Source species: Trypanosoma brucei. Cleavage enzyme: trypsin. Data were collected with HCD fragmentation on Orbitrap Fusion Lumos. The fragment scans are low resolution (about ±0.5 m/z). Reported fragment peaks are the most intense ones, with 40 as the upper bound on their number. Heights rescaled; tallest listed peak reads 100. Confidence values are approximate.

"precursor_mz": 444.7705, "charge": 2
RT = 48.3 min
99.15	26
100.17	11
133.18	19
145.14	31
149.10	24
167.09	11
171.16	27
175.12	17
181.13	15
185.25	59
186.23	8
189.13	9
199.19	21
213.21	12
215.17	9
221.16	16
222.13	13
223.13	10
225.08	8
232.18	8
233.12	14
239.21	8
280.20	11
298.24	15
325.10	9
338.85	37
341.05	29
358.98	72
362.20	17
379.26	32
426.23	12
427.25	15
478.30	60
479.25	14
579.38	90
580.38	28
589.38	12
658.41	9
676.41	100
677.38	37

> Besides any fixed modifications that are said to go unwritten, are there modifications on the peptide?
No, nothing to report.

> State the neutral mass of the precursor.
The neutral mass is 887.526 Da, from (m/z − 1.00728) × 2.

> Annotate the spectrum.
175.12 y1+ +R
232.18 y2+ +G
379.26 y3+ +F
478.30 y4+ +V
579.38 y5+ +T
676.41 y6+ +P
338.85 y6++
213.21 b2+ +VL
215.17 y2-NH3+
362.20 y3-NH3+
658.41 y6-H2O+
185.25 a2+
479.25 y4+ iso1
580.38 y5+ iso1
677.38 y6+ iso1

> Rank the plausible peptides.
VLPTVFGR
Estimated confidence: 99%

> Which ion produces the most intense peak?
Identity of m/z 676.41: y6+ - the last 6 residues (PTVFGR), charge 1+.